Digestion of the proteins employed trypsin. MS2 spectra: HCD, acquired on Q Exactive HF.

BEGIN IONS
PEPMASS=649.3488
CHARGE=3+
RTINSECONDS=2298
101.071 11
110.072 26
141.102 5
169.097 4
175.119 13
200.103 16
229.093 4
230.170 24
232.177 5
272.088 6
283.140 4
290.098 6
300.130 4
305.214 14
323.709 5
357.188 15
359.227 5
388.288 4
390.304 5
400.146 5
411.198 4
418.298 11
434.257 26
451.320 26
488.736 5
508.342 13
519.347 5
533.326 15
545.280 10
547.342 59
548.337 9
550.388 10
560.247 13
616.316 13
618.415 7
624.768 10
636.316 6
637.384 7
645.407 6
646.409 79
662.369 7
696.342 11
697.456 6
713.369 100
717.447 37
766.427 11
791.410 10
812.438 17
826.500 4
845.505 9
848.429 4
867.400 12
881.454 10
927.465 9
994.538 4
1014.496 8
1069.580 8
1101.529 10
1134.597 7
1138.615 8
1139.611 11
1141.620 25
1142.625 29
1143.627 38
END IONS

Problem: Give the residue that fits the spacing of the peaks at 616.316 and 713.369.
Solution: A difference of 97.053 is observed; it matches proline (P), residue mass 97.053.

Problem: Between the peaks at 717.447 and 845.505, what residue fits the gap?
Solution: The distance between the peaks is 128.058, which fits the residue mass of glutamine (Q), 128.059.

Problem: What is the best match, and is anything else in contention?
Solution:
* [TMTpro]-ELVAQSSDVPANQQR (very high, 99%)

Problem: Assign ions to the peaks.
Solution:
101.071 → imm(Q)
141.102 → int PA-CO
169.097 → int PA
175.119 → y1
200.103 → int AQ
272.088 → int SSD-H2O
283.140 → int PAN
290.098 → int SSD
305.214 → intact tag
357.188 → y6++
411.198 → int PANQ
434.257 → b1
519.347 → a2
545.280 → y4
547.342 → b2
616.316 → y5
618.415 → a3
646.409 → b3
696.342 → y6-NH3
713.369 → y6
717.447 → b4
812.438 → y7
845.505 → b5
927.465 → y8
1014.496 → y9
1101.529 → y10
1134.597 → b8

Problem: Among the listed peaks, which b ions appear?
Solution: b1, b2, b3, b4, b5 and b8.